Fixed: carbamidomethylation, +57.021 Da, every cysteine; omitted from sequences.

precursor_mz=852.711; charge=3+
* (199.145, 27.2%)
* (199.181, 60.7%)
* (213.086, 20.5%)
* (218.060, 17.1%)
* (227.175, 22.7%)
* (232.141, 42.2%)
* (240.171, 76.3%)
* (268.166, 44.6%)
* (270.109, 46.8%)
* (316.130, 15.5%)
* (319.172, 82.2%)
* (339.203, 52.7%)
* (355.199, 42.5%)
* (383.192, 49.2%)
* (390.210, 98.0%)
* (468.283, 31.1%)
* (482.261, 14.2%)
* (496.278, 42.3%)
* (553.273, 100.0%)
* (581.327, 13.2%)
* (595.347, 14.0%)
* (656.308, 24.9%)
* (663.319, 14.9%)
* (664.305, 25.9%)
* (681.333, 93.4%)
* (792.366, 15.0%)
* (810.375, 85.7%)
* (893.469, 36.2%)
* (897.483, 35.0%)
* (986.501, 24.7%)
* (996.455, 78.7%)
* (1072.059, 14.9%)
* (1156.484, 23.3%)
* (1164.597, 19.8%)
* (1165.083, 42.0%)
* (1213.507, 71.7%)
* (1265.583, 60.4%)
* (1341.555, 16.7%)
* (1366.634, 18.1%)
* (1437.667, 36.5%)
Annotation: y2 +GR = 232.141; y3 +S = 319.172; y4 +A = 390.210; y5 +Y = 553.273; y6 +Q = 681.333; y7 +E = 810.375; y8 +W = 996.455; y9 +C = 1156.484; y10 +G = 1213.507; y11 +Q = 1341.555; b2 +VV = 199.145; b6 = 581.327; y6-H2O = 663.319; y6-NH3 = 664.305; y7-H2O = 792.366; LL-CO internal = 199.181; PD internal = 213.086; CG internal = 218.060; LL internal = 227.175; PDG internal = 270.109; WE internal = 316.130; PDGL internal = 383.192; PDGLL internal = 496.278; PDGLLC internal = 656.308
Peptide candidates:
1. VVPDGLLCGCGSQGCWEQYASGR, 99%
Mods: only the fixed ones
Calculated monoisotopic mass: 2555.0992 Da
Share of listed intensity explained: 66%
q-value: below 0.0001
Taxon: Streptomyces peucetius

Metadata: This one is from Streptomyces peucetius subsp. caesius. Proteins were digested with trypsin. The spectra come from Q Exactive HF, and fragmentation was by HCD.